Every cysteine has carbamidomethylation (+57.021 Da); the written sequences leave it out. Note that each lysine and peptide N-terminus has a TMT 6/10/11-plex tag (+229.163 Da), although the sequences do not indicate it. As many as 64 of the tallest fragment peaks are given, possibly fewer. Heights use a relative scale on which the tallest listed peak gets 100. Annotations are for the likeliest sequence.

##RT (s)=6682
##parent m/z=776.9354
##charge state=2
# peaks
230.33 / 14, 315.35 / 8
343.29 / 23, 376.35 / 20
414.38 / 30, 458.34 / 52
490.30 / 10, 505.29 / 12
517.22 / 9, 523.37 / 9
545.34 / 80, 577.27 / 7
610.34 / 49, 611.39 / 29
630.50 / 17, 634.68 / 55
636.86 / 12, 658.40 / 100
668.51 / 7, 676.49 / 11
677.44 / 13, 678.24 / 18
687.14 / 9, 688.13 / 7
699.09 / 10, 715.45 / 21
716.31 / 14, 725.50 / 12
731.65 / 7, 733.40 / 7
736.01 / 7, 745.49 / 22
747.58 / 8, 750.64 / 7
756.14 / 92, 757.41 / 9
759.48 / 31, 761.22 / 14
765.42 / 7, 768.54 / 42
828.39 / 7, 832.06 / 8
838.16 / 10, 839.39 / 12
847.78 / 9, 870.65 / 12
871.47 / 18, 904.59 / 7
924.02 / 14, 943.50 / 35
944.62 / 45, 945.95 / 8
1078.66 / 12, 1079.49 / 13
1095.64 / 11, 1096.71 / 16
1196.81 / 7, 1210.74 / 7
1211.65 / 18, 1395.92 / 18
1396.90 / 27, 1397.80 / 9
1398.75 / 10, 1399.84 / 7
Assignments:
y1: 376.35
y2: 523.37
y3: 610.34
y4: 725.50
y7: 1095.64
y8: 1210.74
b1: 343.29
b2: 458.34
b4: 715.45
b5: 828.39
b6: 943.50
y2-H2O: 505.29
y7-NH3: 1078.66
a1: 315.35
Proposed peptides:
  IDQELDSFK - 99%
Modifications: only the fixed ones
Precursor mass error: +0.8 ppm
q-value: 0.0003
Precursor neutral mass: 1551.856 Da
Order not fixed by the main ion series: Q3-E4

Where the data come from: Derived from Paratrimastix pyriformis. Proteins were cut into peptides with trypsin. The mass spectrometer used was Orbitrap Fusion, with CID as the fragmentation method. Fragment masses are of low resolution, good to about 0.5 m/z.